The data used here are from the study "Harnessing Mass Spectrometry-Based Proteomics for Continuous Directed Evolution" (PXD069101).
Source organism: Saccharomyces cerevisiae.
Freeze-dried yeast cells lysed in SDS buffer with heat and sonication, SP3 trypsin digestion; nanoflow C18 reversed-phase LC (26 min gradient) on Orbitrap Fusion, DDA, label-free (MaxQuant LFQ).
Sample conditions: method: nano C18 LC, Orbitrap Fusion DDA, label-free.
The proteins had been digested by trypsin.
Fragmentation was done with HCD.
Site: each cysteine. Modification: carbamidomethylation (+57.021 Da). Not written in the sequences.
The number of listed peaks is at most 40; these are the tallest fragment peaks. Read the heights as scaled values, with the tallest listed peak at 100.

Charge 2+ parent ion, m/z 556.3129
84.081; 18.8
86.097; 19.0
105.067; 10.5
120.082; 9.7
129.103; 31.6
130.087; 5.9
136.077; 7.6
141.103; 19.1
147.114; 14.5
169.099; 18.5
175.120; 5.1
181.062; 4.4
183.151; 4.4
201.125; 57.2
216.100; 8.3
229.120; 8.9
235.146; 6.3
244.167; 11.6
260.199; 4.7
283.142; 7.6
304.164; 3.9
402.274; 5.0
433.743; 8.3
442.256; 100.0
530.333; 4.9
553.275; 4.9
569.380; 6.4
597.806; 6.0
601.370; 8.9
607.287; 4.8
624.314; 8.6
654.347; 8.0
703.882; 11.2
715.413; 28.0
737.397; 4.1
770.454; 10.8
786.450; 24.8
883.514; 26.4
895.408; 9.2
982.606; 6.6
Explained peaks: y1 = 147.11 | y2 = 260.20 | y4 = 402.27 | y5 = 530.33 | y6 = 601.37 | y7 = 715.41 | y8 = 786.45 | y9 = 883.51 | y9 2+ = 442.26 | b2 = 229.12 | y1-H2O = 129.10 | y1-NH3 = 130.09 | y9-NH3 2+ = 433.74 | a2 = 201.13 | internal PA-CO = 141.10 | internal PA = 169.10 | internal PAN = 283.14 | internal PANAQA = 553.28 | immonium K-NH3 = 84.08 | immonium L/I = 86.10
Proposed sequence: DLPANAQAAIK
Match confidence: almost certain, 99%
Close rivals: none close
Mods: none | Precursor error: +7.1 ppm | Share of listed intensity explained: 74% | Bonds covered: 8 of 10 | Protein: 5-methyltetrahydropteroyltriglutamate--homocysteine methyltransferase (MET6, P05694) | Protein's organism: Saccharomyces cerevisiae | Termini: one end was not made by the enzyme | Order not shown by the fragments: D1-L2